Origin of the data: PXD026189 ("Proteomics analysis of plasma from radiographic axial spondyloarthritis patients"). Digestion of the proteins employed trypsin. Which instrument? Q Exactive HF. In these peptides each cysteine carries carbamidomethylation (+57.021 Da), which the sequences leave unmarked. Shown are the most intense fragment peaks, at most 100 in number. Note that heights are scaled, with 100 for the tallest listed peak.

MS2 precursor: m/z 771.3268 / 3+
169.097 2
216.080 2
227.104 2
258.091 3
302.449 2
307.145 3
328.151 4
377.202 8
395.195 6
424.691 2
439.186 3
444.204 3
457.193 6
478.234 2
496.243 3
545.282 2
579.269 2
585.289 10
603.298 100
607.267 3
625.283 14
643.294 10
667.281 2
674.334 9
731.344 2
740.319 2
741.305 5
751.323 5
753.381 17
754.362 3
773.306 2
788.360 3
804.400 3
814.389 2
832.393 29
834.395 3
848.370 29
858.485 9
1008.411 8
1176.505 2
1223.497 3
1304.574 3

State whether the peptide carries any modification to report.
Negative.

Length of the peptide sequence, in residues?
Residues: 19.

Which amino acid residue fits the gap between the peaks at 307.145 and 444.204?
A difference of 137.059 is observed; it matches histidine (H), residue mass 137.059.

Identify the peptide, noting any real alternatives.
RPYQEGTPCSQCPSGYHCK, 99%

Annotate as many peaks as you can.
y(2) +CK = 307.145 | y(3) +H = 444.204 | y(4) +Y = 607.267 | y(6) +SG = 751.323 | y(7) +P = 848.370 | y(7) 2+ = 424.691 | y(8) +C = 1008.411 | y(10) +SQ = 1223.497 | b(4) = 545.282 | b(5) +E = 674.334 | b(6) +G = 731.344 | b(7) +T = 832.393 | b(10) +PCS = 1176.505 | b(11) +Q = 1304.574 | b(7)-H2O = 814.389 | a(7) = 804.400